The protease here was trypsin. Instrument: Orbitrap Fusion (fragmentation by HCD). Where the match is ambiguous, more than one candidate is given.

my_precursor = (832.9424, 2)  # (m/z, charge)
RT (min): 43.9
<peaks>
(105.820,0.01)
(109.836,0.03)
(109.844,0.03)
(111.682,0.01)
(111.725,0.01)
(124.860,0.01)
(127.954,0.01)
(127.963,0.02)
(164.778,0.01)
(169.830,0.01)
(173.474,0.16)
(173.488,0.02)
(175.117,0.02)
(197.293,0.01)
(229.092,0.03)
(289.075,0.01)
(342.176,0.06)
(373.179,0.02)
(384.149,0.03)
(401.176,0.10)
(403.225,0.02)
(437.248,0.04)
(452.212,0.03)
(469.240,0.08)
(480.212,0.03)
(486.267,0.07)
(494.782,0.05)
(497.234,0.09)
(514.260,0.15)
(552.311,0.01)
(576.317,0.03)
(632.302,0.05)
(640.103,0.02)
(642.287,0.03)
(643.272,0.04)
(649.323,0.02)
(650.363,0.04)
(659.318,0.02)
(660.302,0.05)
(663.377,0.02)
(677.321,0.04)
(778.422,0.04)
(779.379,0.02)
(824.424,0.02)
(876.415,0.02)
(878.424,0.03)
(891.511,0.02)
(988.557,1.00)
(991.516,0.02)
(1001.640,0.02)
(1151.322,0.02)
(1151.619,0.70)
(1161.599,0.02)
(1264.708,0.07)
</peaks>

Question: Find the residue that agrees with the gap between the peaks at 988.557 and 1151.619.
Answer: Between the peaks lies a gap of 163.062, matching tyrosine (Y), for which the residue mass is 163.063.

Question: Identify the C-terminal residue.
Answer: R (arginine).

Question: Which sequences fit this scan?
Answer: ATNNIYPLQNVYVR [99%]

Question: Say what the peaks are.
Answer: 175.117 [y1], 437.248 [y3], 650.363 [y5], 778.422 [y6], 891.511 [y7], 988.557 [y8], 494.782 [y8(2+)], 1151.619 [y9], 576.317 [y9(2+)], 1264.708 [y10], 401.176 [b4], 514.260 [b5], 677.321 [b6], 486.267 [y8-NH3(2+)], 384.149 [b4-NH3], 497.234 [b5-NH3], 659.318 [b6-H2O], 660.302 [b6-NH3], 824.424 [prec-NH3(2+)], 229.092 [internal-NN], 342.176 [internal-NNI], 552.311 [internal-PLQNV]

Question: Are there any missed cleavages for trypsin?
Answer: No, none.

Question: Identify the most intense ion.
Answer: The ion observed at m/z 988.557 is y8. It represents the last 8 residues (PLQNVYVR), charge 1+.